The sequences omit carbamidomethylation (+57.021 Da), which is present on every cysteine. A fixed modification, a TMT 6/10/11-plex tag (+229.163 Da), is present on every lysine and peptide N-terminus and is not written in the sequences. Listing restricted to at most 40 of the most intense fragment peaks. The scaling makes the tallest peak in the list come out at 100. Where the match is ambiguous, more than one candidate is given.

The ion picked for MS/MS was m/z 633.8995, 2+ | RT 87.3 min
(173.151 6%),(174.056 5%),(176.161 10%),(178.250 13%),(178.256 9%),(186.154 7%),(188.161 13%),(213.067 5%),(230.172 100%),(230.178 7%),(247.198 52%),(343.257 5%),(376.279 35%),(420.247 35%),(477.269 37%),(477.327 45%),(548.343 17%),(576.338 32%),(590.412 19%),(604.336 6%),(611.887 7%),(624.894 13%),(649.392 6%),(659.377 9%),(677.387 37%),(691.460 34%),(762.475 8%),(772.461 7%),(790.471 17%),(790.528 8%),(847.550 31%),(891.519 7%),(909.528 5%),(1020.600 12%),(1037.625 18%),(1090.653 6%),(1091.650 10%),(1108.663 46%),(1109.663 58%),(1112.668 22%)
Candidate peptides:
#1 W[+3.9949]GVTITK	fairly high
Modified residues: oxidation to kynurenine on W1 | Formula: C53[13C]8H101N11[15N]2O15 | Calculated mass: 1265.7749 Da | Matched intensity: 61% | Bond coverage: 6 of 6 | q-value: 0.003 | Species: Desulfitobacterium hafniense | Neutral mass: 1265.784 Da | Residues whose order the peaks leave open: none
Peak annotations: 376.279: y1+; 477.327: y2+; 590.412: y3+; 691.460: y4+; 790.528: y5+; 847.550: y6+; 420.247: b1+; 477.269: b2+; 576.338: b3+; 677.387: b4+; 790.471: b5+; 891.519: b6+; 659.377: b4-H2O+; 772.461: b5-H2O+; 548.343: a3+; 649.392: a4+; 762.475: a5+; 624.894: precursor-H2O++; 230.172: intact tag

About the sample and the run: The sample was taken from Desulfitobacterium hafniense DCB-2. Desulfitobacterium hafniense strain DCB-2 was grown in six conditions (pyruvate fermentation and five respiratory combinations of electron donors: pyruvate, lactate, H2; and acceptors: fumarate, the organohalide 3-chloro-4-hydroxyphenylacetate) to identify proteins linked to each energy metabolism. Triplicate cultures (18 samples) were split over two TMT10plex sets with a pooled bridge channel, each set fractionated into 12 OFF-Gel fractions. Sample details: strain: DCB-2; material: cells; extract: OFF-Gel peptide fraction; fraction: 12. Proteolysis was carried out with trypsin. The spectra come from Orbitrap Fusion Lumos, and fragmentation was by HCD.